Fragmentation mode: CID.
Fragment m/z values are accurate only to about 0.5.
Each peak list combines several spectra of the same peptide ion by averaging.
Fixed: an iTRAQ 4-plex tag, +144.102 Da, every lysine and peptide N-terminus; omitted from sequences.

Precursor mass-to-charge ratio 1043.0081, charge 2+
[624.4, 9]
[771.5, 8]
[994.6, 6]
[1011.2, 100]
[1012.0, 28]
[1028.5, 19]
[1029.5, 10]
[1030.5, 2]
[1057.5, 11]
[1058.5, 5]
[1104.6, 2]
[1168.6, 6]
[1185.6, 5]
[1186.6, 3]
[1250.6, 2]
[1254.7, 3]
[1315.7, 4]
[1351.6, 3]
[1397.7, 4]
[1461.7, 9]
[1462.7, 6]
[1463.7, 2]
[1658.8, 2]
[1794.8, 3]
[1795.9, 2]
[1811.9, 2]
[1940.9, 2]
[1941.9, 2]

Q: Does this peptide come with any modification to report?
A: Yes, this peptide has oxidation on M11.

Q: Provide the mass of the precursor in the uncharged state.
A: A neutral mass of 2084.002 Da follows from (m/z − 1.00728) × 2.

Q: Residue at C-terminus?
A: K (lysine).

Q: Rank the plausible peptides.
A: EGPPVFEQPEM(ox)TYEK
Conf.: very strong

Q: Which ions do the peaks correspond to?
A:
ion	m/z
b5	624.4
b6	771.5
b8	1028.5
b8 isotope	1029.5
y7	1057.5
y7 isotope	1058.5
y8-NH3	1168.6
y8	1185.6
y8 isotope	1186.6
b10	1254.7
y10	1461.7
y10 isotope	1462.7
b14	1794.8
b14 isotope	1795.9
y14	1811.9

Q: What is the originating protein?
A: Ribulose bisphosphate carboxylase/oxygenase activase, chloroplastic (RCA, P10896), residues 378 to 392.

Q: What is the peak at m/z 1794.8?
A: At m/z 1794.8: b14, corresponding to the first 14 residues (EGPPVFEQPEMTYE), charge 1+.

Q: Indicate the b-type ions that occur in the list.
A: b5, b6, b8, b10 and b14.

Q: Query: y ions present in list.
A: y7, y8, y10 and y14.